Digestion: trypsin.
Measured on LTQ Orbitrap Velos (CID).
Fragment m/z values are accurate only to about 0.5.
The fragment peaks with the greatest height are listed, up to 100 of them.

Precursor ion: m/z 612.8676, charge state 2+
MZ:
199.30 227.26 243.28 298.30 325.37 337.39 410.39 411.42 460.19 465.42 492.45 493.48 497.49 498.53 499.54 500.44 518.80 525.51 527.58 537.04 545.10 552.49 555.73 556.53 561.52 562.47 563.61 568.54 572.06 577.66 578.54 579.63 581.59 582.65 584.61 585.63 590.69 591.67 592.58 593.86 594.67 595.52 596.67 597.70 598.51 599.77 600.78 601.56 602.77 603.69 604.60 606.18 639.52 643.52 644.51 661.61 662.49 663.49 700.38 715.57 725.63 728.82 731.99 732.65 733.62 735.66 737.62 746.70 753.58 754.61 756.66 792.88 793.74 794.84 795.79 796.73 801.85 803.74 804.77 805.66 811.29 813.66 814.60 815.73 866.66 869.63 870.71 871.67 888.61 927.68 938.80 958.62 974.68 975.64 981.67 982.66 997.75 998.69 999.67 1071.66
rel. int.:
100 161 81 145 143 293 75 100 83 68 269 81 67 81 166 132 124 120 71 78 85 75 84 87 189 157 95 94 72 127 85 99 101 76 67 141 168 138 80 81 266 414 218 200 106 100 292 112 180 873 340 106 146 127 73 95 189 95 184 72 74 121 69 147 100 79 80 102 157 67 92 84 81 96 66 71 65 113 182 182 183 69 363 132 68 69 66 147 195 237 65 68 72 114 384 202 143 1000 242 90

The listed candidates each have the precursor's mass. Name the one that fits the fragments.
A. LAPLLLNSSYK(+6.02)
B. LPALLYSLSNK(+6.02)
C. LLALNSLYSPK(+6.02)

Answer C: LLALNSLYSPK(+6.02).

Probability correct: 0.99
Fragment assignments: 199.30 (a2+), 227.26 (b2+), 298.30 (b3+), 337.39 (y3+), 411.42 (b4+), 497.49 (a5+), 500.44 (y4+), 525.51 (b5+), 556.53 (y10++), 595.52 (b6-NH3+ or y5-H2O+), 603.69 (precursor-H2O++), 700.38 (y6+), 725.63 (b7+), 814.60 (y7+), 815.73 (y7+ 13C), 888.61 (b8+), 927.68 (y8+), 958.62 (b9-NH3+), 975.64 (b9+), 981.67 (y9-NH3+), 982.66 (y9-NH3+ 13C), 998.69 (y9+), 999.67 (y9+ 13C)